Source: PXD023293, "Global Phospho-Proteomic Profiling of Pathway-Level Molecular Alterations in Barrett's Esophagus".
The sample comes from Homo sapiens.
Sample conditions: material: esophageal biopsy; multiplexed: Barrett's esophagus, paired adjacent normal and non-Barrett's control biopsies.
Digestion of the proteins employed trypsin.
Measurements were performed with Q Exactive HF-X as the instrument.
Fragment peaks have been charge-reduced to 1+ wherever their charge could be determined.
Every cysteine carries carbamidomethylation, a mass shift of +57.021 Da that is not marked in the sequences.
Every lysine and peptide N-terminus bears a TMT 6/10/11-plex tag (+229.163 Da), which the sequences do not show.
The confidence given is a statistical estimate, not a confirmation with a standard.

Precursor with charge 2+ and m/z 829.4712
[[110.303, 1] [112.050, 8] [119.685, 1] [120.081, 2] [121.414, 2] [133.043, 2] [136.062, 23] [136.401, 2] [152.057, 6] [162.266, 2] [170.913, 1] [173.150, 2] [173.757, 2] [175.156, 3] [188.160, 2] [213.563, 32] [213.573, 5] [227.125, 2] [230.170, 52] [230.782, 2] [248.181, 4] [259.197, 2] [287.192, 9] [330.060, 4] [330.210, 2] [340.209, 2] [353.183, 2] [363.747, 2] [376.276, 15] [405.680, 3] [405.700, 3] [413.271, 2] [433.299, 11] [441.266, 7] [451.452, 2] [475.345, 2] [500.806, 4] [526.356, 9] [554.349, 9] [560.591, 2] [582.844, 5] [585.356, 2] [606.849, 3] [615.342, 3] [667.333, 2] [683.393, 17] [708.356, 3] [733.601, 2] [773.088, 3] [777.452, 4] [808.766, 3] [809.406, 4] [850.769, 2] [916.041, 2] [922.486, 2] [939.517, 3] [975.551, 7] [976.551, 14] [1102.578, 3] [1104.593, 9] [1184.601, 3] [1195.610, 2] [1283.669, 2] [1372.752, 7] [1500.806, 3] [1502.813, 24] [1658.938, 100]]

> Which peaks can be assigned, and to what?
intact tag (230.170); a1 (259.197); b1 (287.192); y1 (376.276); a3 (413.271); b3 (441.266); y2 (475.345); a4 (526.356); b4 (554.349); b5 (683.393); y5 (777.452); y7 (975.551); y8 (1104.593)

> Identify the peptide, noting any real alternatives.
GPGIEPTGNMVK (0.99)

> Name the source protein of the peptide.
Filamin-A (FLNA, P21333), residues 288 to 299.

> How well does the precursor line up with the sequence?
Calc. m/z 829.4710, error +0.2 ppm.

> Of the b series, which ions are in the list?
b1, b3, b4 and b5.

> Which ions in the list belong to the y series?
y1, y2, y5, y7 and y8.